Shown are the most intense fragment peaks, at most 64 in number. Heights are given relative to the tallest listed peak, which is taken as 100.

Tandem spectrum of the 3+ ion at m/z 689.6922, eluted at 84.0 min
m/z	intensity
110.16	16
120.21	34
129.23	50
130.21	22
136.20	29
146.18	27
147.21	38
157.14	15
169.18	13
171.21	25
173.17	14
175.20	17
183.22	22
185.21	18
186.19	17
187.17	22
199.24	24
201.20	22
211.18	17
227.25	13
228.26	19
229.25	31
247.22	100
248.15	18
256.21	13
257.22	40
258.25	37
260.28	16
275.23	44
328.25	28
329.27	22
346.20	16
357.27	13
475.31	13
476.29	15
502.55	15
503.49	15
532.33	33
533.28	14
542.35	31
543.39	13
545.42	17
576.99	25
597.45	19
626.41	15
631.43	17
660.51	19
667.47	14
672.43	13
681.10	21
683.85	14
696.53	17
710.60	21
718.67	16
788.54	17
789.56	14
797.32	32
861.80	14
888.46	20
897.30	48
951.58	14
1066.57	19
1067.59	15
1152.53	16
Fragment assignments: 147.21 y1 | 260.28 y2 | 545.42 y5 | 660.51 y6 | 788.54 y7 | 951.58 y8 | 1066.57 y9 | 797.32 y14 2+ | 861.80 y15 2+ | 897.30 y16 2+ | 275.23 b2 | 346.20 b3 | 475.31 b4 | 532.33 b5 | 631.43 b6 | 888.46 b8 | 129.23 y1-H2O | 257.22 b2-H2O | 328.25 b3-H2O | 146.18 a1 | 247.22 a2 | 683.85 p-H2O 3+ | 120.21 F immonium | 136.20 Y immonium | 533.28 b5 M+1 | 1067.59 y9 M+1
Plausible peptides:
1. (+26)-FTAEGVQEIDYKDIATLK, probability 0.90
Mods: an acetaldehyde adduct on the N-terminus
Calculated monoisotopic mass: 2066.0572 Da
Explained intensity: 51%

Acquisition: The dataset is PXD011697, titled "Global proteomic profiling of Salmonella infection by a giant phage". Conditions of this sample: organism: Salmonella enterica serovar Typhimurium; material: cells; medium: M9CA medium with glucose. Proteolysis: trypsin. The experiment used Orbitrap Fusion Lumos as its mass spectrometer. Fragment masses are of low resolution, good to about 0.5 m/z.